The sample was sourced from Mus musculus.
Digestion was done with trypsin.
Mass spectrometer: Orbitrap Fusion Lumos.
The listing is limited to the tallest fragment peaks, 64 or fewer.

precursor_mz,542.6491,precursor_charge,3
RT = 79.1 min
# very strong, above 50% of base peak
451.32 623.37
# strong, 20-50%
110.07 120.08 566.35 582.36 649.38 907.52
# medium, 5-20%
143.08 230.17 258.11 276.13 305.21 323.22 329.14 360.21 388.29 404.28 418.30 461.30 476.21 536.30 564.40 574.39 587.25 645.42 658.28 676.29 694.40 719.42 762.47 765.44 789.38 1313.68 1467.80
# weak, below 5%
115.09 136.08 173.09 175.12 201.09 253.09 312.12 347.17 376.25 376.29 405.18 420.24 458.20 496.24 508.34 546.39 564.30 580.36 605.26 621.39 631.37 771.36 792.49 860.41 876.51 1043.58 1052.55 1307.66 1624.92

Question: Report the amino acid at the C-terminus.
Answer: Residue: lysine (K).

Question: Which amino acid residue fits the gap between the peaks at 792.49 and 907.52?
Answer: Here the gap is 115.03, a match for aspartate (D) with its residue mass of 115.03.

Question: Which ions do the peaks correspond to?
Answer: 451.32 y1, 582.36 y2, 719.42 y3, 360.21 y3++, 1052.55 y6, 404.28 b1, 461.30 b2, 574.39 b3, 645.42 b4, 792.49 b5, 907.52 b6, 376.29 a1, 546.39 a3, 110.07 imm(H), 120.08 imm(F), 305.21 tag ion

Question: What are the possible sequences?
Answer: (+304.21)-VGIAFDHMK(+304.21)
Assignment confidence: high, 99%
Close rivals: none close

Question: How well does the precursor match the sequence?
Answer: The calculated m/z equals 542.6492; accordingly, the error equals -0.1 ppm.

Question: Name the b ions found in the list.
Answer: b1, b2, b3, b4, b5 and b6.